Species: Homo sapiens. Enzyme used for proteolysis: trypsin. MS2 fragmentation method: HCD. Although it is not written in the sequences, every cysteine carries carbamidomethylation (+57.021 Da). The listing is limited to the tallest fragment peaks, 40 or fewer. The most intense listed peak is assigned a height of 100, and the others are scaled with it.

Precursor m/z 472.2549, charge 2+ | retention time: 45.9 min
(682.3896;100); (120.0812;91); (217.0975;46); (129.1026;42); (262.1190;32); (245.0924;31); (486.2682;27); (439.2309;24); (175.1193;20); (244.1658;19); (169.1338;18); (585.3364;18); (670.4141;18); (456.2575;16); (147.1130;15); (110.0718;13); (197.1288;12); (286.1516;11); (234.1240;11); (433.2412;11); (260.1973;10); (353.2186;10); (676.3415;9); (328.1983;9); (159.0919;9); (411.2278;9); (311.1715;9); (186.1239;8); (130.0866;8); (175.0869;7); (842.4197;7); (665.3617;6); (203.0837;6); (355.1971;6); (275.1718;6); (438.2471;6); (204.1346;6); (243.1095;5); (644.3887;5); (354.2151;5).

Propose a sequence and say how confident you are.
1. FNPVNQPK - 0.99

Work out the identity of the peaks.
  120.0812 immonium F
  129.1026 y1-H2O+
  130.0866 y1-NH3+
  147.1130 y1+
  169.1338 int PV-CO
  197.1288 int PV
  234.1240 a2+
  243.1095 int NQ
  244.1658 y2+
  245.0924 b2-NH3+
  262.1190 b2+
  311.1715 int NPV
  354.2151 y3-H2O+
  355.1971 y3-NH3+
  439.2309 int PVNQ
  486.2682 y4+
  585.3364 y5+
  665.3617 y6-NH3+
  682.3896 y6+

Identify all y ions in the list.
y1, y2, y4, y5 and y6.